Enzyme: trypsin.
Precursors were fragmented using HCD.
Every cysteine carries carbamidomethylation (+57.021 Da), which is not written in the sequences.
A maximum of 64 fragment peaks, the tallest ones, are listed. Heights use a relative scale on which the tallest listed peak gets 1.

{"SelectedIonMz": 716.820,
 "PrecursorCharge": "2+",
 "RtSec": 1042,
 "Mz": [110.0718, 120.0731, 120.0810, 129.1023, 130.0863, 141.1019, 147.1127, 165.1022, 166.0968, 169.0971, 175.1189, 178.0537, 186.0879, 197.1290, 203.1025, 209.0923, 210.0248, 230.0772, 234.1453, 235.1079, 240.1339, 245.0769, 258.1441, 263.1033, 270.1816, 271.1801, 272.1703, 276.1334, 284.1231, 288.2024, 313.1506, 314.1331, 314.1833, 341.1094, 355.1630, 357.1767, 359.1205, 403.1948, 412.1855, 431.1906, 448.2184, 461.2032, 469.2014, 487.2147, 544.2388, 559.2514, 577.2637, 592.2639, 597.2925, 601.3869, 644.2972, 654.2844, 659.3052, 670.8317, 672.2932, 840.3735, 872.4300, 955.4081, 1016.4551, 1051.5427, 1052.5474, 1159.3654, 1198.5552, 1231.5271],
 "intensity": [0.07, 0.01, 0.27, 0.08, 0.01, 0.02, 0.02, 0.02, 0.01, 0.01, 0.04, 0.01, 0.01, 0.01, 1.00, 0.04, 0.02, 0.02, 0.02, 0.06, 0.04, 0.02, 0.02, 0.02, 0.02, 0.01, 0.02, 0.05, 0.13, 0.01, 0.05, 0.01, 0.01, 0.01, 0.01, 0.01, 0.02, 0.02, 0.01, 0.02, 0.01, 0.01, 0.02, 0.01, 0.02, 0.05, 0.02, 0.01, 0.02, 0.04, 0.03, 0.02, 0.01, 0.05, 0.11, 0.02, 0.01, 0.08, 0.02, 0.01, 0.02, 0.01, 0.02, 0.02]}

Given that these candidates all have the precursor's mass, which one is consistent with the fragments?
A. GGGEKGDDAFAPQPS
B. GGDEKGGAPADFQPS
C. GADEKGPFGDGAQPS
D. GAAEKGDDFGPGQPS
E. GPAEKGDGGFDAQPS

Candidate B. Number of matched b and y ions: 1 for A, 8 for B, 1 for C, 1 for D and 2 for E.

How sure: confident
Fragment matches: 120.08 imm. F; 141.10 internal AP-CO; 169.10 internal AP; 186.09 internal GGA; 203.10 y(2)+; 230.08 b(3)+; 235.11 internal DF-CO; 240.13 internal APA; 245.08 internal DE; 258.14 internal EK; 263.10 internal DF; 276.13 internal FQ; 284.12 internal PAD; 313.15 y(3)-H2O+; 314.13 y(3)-NH3+; 314.18 internal KGGA; 341.11 b(4)-H2O+; 355.16 internal APAD; 359.12 b(4)+; 412.19 b(10)-NH3++; 431.19 internal PADF; 461.20 y(4)-NH3+; 469.20 b(5)-H2O+; 487.21 b(5)+; 544.24 b(6)+; 559.25 internal PADFQ; 644.30 a(8)+; 654.28 b(8)-H2O+; 672.29 b(8)+; 840.37 b(10)+; 955.41 b(11)+